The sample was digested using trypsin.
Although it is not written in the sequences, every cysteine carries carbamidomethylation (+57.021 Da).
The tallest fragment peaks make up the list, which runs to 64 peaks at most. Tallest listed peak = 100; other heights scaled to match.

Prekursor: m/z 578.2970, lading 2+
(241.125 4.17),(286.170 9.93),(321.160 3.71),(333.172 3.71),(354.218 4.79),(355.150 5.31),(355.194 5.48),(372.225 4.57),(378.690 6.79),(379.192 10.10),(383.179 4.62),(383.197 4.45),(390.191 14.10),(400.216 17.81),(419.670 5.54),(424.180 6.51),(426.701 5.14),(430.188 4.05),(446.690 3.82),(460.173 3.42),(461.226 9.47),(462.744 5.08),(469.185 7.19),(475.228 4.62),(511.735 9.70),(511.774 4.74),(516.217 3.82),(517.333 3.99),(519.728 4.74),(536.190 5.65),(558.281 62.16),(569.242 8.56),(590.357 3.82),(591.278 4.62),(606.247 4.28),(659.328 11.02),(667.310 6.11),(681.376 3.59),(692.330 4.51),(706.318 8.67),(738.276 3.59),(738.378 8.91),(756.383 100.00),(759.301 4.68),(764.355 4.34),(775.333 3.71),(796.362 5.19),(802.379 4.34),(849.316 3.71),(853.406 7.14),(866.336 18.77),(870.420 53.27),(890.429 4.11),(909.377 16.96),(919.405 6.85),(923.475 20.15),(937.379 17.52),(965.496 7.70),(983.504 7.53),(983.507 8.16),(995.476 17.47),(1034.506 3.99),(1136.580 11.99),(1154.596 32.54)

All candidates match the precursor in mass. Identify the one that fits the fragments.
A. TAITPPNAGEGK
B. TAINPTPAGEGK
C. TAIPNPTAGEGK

TAINPTPAGEGK, candidate B.

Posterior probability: 0.99
Ions assigned:
- y3, 333.172
- y4, 390.191
- y5, 461.226
- y6, 558.281
- y7, 659.328
- y8, 756.383
- y8²⁺, 378.690
- y9, 870.420
- y10, 983.507
- b3, 286.170
- b4, 400.216
- y7-H2O²⁺, 321.160
- y8-H2O, 738.378
- y9-NH3, 853.406
- y9-H2O²⁺, 426.701
- y10-H2O, 965.496
- b4-NH3, 383.197